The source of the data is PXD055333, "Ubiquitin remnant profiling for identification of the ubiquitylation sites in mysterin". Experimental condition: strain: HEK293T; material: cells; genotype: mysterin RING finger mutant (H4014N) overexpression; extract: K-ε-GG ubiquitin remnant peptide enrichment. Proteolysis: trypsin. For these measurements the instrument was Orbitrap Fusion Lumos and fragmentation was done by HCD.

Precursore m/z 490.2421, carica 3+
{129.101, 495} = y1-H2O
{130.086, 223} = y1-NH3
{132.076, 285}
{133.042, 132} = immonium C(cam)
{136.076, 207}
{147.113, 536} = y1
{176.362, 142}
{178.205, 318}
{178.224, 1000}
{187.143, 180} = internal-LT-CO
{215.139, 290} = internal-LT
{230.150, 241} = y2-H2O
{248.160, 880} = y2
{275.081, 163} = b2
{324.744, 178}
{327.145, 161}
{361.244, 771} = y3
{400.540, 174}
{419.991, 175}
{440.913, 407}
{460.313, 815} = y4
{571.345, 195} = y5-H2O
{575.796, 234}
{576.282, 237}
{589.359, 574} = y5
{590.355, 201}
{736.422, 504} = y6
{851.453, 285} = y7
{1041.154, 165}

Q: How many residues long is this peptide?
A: Residues: 11.

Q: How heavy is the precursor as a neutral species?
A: 1467.704 Da, found by subtracting 1.00728 from the m/z and multiplying the difference by 3.

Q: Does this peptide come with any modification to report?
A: Yes, record carbamidomethylation on C2 and a diglycine remnant of ubiquitin on K3.

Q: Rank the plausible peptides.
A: NC(+57.02)K(+114.04)TDFEVLTK
How sure: firm, 99%
Alternative assignments: none

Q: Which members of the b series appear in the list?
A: b2.

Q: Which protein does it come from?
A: Dual specificity mitogen-activated protein kinase kinase 7 (MAP2K7, O14733), residues 324 to 334.

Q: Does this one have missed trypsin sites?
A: No.

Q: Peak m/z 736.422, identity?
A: You are looking at y6 at m/z 736.422, which corresponds to the last 6 residues (FEVLTK), charge 1+.